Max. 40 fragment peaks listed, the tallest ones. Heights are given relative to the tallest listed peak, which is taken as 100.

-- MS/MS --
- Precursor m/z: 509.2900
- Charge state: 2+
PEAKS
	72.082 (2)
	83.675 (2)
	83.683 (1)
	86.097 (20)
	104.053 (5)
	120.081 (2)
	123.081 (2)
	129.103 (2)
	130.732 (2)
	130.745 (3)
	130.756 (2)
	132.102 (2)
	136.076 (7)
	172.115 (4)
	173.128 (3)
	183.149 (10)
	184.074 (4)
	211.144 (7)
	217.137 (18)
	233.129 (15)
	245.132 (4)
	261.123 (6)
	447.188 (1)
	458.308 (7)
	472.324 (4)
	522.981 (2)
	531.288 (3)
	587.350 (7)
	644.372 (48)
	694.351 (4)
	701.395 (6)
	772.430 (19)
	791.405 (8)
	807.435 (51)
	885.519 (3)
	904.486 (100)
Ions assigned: 132.10 (y1), 458.31 (y4), 587.35 (y5), 644.37 (y6), 807.44 (y7), 904.49 (y8), 211.14 (b2), 183.15 (a2), 233.13 (PY-28 internal), 261.12 (PY internal), 447.19 (PYGE internal), 86.10 (imm(L/I)), 136.08 (imm(Y))
Ranking:
  LPYGEGLRI 0.99
Mods: none; Backbone bonds with an ion: 6 of 8; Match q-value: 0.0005; Organism: Homo sapiens

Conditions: The sample was prepared from Homo sapiens. No protease step here; the peptides were measured undigested. The data come from Q Exactive HF.